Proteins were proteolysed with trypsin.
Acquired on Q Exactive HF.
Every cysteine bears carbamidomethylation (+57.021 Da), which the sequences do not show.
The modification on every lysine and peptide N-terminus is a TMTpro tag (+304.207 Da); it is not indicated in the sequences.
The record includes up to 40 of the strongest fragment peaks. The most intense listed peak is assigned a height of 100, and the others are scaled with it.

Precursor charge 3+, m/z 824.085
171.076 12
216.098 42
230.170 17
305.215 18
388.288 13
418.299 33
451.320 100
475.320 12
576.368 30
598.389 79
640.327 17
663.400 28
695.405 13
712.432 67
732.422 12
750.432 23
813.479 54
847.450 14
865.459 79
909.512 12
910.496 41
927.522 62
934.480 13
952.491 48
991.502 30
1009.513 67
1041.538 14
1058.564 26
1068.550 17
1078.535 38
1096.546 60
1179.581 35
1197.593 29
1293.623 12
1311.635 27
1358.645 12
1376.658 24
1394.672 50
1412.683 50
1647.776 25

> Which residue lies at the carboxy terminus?
Lysine [K].

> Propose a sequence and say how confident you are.
LGTSSDSGSTNTMNTNFK
Assignment confidence: almost certain

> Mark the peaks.
internal-TN 216.10 | whole tag 305.22 | b1 418.30 | y1 451.32 | b2 475.32 | b3 576.37 | y2 598.39 | b4 663.40 | y3-NH3 695.41 | y3 712.43 | b5-H2O 732.42 | b5 750.43 | y4 813.48 | b6-H2O 847.45 | b6 865.46 | y5-H2O 909.51 | y5-NH3 910.50 | y5 927.52 | b7-H2O 934.48 | b7 952.49 | b8-H2O 991.50 | b8 1009.51 | y6-NH3 1041.54 | y6 1058.56 | a9 1068.55 | b9-H2O 1078.54 | b9 1096.55 | b10-H2O 1179.58 | b10 1197.59 | b11-H2O 1293.62 | b11 1311.64 | b12-H2O 1394.67 | b12 1412.68

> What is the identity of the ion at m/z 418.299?
m/z 418.299 corresponds to b1, i.e. the first residue (L), charge 1+.

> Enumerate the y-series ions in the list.
y1, y2, y3, y4, y5 and y6.

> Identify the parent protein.
Nuclear pore complex protein Nup153 (Nup153, P49791), residues 927 to 944.